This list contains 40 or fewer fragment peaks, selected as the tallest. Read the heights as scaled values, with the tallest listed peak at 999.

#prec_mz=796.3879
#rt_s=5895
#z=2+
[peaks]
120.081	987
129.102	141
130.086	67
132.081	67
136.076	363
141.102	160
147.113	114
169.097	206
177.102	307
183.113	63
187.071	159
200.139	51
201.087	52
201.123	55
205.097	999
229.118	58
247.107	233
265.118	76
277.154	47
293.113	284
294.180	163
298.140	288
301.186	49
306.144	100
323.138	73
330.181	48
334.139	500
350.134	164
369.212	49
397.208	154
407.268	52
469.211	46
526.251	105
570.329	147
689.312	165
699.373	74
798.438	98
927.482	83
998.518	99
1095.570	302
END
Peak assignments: y1 +K = 147.11, y2 +F = 294.18, y3 +L = 407.27, y4 +Y = 570.33, y5 +E = 699.37, y6 +V = 798.44, y7 +E = 927.48, y8 +A = 998.52, y9 +P = 1095.57, b2 +FG = 205.10, b3 +E = 334.14, y1-H2O = 129.10, y1-NH3 = 130.09, y2-NH3 = 277.15, a2 = 177.10, a3 = 306.14, internal PA-CO = 141.10, internal PA = 169.10, internal GE = 187.07, internal AE = 201.09, internal EV-CO = 201.12, internal EV = 229.12, internal EY-CO = 265.12, internal EY = 293.11, internal PAE = 298.14, internal GEY = 350.13, internal PAEV = 397.21, internal PAEVE = 526.25, internal PAEVEY = 689.31, imm. F = 120.08, imm. Y = 136.08
Assignment: FGEYPAEVEYLFK
Chance of being right: 99%
Close rivals: n/a
PTMs: none | Chemical formula: C78H106N14O22 | Monoisotopic mass: 1590.7606 Da | Mass error: +0.4 ppm | Bonds covered: 11 of 12 | Protein: Transcription-repair-coupling factor (mfd, A0A0B6A6E9) | Location: 1069-1081 | Observed mass: 1590.761 Da

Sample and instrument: The sample derives from Priestia megaterium NBRC 15308 = ATCC 14581. Recorded for this sample: strain: NBRC 15308 (ATCC 14581). Protease used: trypsin. Data acquired on Q Exactive.